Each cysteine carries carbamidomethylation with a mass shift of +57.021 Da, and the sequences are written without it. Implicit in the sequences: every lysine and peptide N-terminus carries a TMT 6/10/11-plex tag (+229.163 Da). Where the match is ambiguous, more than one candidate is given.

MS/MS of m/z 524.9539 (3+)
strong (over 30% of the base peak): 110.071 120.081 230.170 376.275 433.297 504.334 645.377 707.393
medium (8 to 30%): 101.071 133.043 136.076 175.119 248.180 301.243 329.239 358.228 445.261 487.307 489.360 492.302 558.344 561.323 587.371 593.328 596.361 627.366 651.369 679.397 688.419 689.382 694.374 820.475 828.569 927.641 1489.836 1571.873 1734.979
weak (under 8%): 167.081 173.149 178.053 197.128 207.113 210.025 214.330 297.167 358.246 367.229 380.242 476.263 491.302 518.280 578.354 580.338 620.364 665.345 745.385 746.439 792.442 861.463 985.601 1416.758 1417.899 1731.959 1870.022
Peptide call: QSLSFSTCGK
P(correct): 99%
PTMs: only the fixed ones | Formula: C62[13C]8H115N15[15N]2O21S | Monoisotopic mass: 1571.8383 Da | Mass error: +1.0 ppm | Matched intensity: 43% | Backbone bonds with an ion: 9 of 9 | Protein: Elongator complex protein 1 (ELP1, O95163) | Residues: 334-343 | Measured neutral mass: 1571.840 Da
Annotated peaks: imm Q at 101.071, imm F at 120.081, imm C(cam) at 133.043, whole tag at 230.170, y3 2+ at 297.167, b1 at 358.228, y1 at 376.275, y2 at 433.297, b2 at 445.261, b3 at 558.344, y3 at 593.328, b4-H2O at 627.366, b4 at 645.377, y4 at 694.374, b5 at 792.442, b6-H2O at 861.463

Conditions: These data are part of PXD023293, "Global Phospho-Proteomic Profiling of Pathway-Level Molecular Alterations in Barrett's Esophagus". Origin (species): Homo sapiens. Sample details: material: esophageal biopsy; multiplexed: Barrett's esophagus, paired adjacent normal and non-Barrett's control biopsies. Proteins were proteolysed with trypsin. MS used: Q Exactive HF-X. Fragments with a clear isotope pattern were recalculated as singly charged ions.